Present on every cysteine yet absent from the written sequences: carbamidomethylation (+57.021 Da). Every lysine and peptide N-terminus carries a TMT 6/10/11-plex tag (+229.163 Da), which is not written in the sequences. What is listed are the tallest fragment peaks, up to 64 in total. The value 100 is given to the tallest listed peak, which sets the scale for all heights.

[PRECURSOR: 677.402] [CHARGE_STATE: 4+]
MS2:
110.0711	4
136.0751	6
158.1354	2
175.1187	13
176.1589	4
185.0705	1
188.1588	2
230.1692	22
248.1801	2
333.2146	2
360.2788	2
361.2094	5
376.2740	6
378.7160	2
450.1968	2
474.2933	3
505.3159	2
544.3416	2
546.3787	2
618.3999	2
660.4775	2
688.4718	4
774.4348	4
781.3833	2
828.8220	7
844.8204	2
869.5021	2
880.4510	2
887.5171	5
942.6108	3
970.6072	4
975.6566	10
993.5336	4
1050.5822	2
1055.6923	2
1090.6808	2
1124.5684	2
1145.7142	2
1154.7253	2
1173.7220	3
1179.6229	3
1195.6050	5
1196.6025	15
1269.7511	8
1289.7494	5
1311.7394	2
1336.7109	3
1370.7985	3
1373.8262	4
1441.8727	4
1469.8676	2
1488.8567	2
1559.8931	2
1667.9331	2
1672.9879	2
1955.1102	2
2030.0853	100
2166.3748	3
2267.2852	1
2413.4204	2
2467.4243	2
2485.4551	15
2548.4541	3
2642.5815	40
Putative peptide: TKPGQLADTVM(+15.99)DKIEK
Confidence: very likely, 90%
Could also be: none
PTMs: oxidation on M11
Molecular formula: C108[13C]16H212N24[15N]4O35S
Calculated mass: 2705.5809 Da
Cleavages seen: 11 of 15
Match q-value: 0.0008
Species: Nematostella vectensis
Annotation: y1 (376.2740) | y2 (505.3159) | y3 (618.3999) | y4 (975.6566) | y5 (1090.6808) | b2 (688.4718) | b5 (970.6072) | b7 (1154.7253) | b8 (1269.7511) | b9 (1370.7985) | b10 (1469.8676) | y6-CH4SO (1173.7220) | y8-CH4SO (1373.8262) | y9-CH4SO (1488.8567) | y10-CH4SO (1559.8931) | y11-CH4SO (1672.9879) | y14-CH4SO (1955.1102) | b12-CH4SO (1667.9331) | a2 (660.4775) | a5 (942.6108) | a10 (1441.8727) | tag ion (230.1692)

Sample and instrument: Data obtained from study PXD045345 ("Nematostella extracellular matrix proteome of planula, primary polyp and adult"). Taxon: Nematostella vectensis. Recorded for this sample: material: decellularized mesoglea (extracellular matrix). Proteins were proteolysed with trypsin. The instrument in this experiment was Q Exactive.